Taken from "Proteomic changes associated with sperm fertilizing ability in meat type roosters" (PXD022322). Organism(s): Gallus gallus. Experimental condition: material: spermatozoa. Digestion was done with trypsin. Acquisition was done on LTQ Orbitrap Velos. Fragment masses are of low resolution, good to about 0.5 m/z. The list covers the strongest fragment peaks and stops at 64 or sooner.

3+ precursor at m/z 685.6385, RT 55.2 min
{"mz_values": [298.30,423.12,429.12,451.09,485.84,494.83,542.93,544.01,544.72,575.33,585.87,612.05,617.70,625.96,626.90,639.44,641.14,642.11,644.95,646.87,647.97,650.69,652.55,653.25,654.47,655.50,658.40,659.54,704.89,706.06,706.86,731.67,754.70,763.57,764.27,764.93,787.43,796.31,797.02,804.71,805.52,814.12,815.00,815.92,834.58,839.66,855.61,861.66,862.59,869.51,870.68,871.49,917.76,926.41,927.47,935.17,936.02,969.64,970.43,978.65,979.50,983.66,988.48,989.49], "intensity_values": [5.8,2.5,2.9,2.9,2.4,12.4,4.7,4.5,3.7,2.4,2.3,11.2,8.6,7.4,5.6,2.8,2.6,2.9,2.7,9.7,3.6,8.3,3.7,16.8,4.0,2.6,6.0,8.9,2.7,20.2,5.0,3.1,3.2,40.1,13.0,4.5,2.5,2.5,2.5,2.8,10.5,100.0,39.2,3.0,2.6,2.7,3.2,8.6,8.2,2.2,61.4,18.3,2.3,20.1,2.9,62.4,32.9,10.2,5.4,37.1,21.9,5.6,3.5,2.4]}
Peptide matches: {"VSELTDC[Carbamidomethyl]YVSGWGHTGMR": "99%"}
Modifications: carbamidomethylation on C7
Chemical formula: C87H131N25O29S2
Calculated monoisotopic mass: 2053.8986 Da
Mass error: -2.4 ppm
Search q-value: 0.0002
Observed mass: 2053.894 Da
Residues whose order the peaks leave open: Y8-V9, S10-W12, G13-H14, T15-R18
Peak annotations: 658.40 y6, 988.48 y9, 494.83 y9++, 625.96 y11++, 706.06 y12++, 763.57 y13++, 814.12 y14++, 870.68 y15++, 935.17 y16++, 978.65 y17++, 429.12 b4, 796.31 b14++, 861.66 y15-H2O++, 969.64 y17-H2O++, 805.52 b7 or y14-NH3++, 989.49 y9 M+1